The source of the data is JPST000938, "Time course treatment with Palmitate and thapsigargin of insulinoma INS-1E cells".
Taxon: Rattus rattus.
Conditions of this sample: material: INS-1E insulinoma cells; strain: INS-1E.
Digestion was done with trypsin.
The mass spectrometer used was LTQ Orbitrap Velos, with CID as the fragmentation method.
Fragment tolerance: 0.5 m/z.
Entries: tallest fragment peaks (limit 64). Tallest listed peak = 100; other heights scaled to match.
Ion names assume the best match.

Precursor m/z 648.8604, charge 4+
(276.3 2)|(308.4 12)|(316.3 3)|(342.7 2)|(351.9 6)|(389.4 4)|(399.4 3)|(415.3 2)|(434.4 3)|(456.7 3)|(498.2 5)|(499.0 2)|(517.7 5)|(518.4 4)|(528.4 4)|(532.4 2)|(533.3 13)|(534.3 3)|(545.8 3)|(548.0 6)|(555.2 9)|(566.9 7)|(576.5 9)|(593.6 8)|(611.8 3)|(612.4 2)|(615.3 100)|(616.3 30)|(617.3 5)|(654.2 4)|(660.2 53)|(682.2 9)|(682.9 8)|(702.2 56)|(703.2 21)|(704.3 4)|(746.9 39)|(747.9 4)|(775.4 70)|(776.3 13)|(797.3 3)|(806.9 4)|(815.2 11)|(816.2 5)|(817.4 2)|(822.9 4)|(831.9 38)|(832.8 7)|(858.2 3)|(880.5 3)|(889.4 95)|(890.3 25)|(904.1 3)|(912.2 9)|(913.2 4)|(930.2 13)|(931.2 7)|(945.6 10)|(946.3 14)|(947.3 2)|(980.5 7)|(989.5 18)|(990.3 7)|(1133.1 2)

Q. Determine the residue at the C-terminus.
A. R, that is, arginine.

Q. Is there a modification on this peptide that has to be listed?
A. Yes, it is modified: an iTRAQ 8-plex tag on the N-terminus.

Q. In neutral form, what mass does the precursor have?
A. Mass (neutral) 2591.412 Da, computed as (m/z − 1.00728) × 4.

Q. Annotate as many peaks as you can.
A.
615.3: y5
308.4: y5(2+)
702.2: y6 +S
815.2: y7 +L
930.2: y8 +D
533.3: b2 +(itraq8)-EV
576.5: b8(2+)
682.2: b10(2+) +VL
746.9: b11(2+) +E
775.4: b12(2+) +G
831.9: b13(2+) +I
889.4: b14(2+) +D
946.3: b15(2+) +L
989.5: b16(2+) +S
797.3: y7-H2O
534.3: b2 iso1
616.3: y5 iso1
703.2: y6 iso1
816.2: y7 iso1
931.2: y8 iso1

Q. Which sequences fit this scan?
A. (itraq8)-EVLPDHVGVLEGIDLSPEITR (0.99)

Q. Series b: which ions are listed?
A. b2, b8, b10, b11, b12, b13, b14, b15 and b16.

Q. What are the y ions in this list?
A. y5, y6, y7 and y8.

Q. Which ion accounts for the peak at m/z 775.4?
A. The ion observed at m/z 775.4 is b12(2+). It represents the first 12 residues (EVLPDHVGVLEG), charge 2+.